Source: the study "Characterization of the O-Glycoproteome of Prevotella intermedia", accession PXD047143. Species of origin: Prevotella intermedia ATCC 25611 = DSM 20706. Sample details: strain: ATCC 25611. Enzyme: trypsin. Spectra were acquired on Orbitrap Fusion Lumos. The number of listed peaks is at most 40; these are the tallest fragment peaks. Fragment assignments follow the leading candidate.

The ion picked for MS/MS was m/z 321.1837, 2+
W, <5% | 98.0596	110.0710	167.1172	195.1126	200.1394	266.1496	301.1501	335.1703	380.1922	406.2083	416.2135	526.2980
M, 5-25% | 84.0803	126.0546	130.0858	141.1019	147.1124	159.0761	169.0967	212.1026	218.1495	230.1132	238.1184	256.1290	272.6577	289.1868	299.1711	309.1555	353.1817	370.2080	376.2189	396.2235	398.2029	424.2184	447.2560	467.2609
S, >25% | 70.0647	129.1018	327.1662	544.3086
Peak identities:
70.0647,imm(P)
544.3086,y6
129.1018,y1-H2O
327.1662,internal-PASA
130.0858,y1-NH3
376.2189,y4
256.1290,internal-PAS
147.1124,y1
447.2560,y5
84.0803,imm(K-NH3)
169.0967,internal-PA
218.1495,y2
272.6577,y6^2
141.1019,internal-PA-CO
289.1868,y3
238.1184,internal-PAS-H2O
398.2029,internal-PASAA
353.1817,b4
424.2184,b5
396.2235,a5
230.1132,internal-ASA
212.1026,internal-ASA-H2O
159.0761,internal-AS
195.1126,b2
301.1501,internal-ASAA
200.1394,y2-H2O
406.2083,b5-H2O
266.1496,b3
335.1703,b4-H2O
526.2980,y6-H2O
167.1172,a2
ID: PPASAAK, confident
Elemental formula: C28H48N8O9
Monoisotopic mass: 640.3544 Da
Precursor mass error: -2.5 ppm
Explained intensity: 88%
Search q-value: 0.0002
Specificity: one end was not made by the enzyme
Order taken from the database: none